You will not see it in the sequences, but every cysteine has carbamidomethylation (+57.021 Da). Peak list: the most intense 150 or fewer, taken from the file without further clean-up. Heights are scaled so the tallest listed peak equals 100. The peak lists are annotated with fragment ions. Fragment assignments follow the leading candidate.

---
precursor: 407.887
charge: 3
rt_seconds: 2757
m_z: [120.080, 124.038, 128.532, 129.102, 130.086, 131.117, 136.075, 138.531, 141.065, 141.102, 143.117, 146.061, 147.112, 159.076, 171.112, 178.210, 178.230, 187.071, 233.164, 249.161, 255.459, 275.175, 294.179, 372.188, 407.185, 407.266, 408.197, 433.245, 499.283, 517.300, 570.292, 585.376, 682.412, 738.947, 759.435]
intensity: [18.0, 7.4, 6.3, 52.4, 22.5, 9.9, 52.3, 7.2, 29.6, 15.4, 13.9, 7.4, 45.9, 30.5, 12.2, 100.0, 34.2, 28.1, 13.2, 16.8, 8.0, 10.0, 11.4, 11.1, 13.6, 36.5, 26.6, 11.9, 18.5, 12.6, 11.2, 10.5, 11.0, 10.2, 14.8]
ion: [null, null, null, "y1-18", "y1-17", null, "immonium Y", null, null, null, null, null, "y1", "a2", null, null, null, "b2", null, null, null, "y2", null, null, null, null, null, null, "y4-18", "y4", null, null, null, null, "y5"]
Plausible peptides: {"GELYK(+114.04)ELQK": 0.99}
Modified residues: a diglycine remnant of ubiquitin on K5
Elemental formula: C54H88N14O18
Explained intensity: 39%
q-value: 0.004
Stretches of unproven order: G1-E2, L3-Y4, E6-L7

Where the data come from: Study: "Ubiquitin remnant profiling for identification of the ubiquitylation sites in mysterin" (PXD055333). Source organism: Homo sapiens. Conditions of this sample: strain: HEK293T; material: cells; extract: K-ε-GG ubiquitin remnant peptide enrichment. The enzyme used for digestion was trypsin. Precursors were fragmented using HCD; instrument: Orbitrap Fusion Lumos.